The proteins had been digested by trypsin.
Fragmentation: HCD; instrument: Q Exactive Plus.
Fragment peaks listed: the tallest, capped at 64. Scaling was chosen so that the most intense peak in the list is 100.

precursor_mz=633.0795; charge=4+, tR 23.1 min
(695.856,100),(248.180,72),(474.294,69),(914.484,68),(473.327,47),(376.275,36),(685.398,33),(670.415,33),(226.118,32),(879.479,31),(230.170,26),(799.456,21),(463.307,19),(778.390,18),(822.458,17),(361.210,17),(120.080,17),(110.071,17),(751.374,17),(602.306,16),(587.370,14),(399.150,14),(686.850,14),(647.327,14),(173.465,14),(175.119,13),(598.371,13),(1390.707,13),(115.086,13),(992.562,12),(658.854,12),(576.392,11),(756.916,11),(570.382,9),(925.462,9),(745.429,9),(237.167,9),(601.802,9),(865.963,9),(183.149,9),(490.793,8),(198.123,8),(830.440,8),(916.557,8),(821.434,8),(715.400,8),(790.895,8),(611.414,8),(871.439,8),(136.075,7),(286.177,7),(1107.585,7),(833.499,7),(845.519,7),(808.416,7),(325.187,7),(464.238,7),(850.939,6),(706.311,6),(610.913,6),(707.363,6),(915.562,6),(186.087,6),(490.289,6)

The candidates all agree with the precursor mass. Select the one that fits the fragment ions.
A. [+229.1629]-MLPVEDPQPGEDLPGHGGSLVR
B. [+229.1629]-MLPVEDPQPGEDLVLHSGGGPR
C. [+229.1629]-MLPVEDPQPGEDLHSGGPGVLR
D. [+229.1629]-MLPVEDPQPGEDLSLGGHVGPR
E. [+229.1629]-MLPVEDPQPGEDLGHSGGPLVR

Candidate E: [+229.1629]-MLPVEDPQPGEDLGHSGGPLVR. Matched b and y ions by option: 14 for A, 14 for B, 15 for C, 14 for D and 17 for E.

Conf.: confident
Identified fragments: 695.86 y14++; 474.29 b2; 914.48 b6; 685.40 y7; 670.42 b4; 226.12 PQ internal; 879.48 y9; 230.17 intact tag; 799.46 b5; 822.46 y8; 361.21 b1; 110.07 H immonium; 751.37 y15-NH3++; 399.15 PGED internal; 686.85 y14-H2O++; 647.33 y13++; 175.12 y1; 598.37 y6; 1390.71 y14; 992.56 y10; 198.12 PQ-CO internal; 1107.59 y11; 808.42 y16++; 325.19 GGPL internal; 464.24 y14+++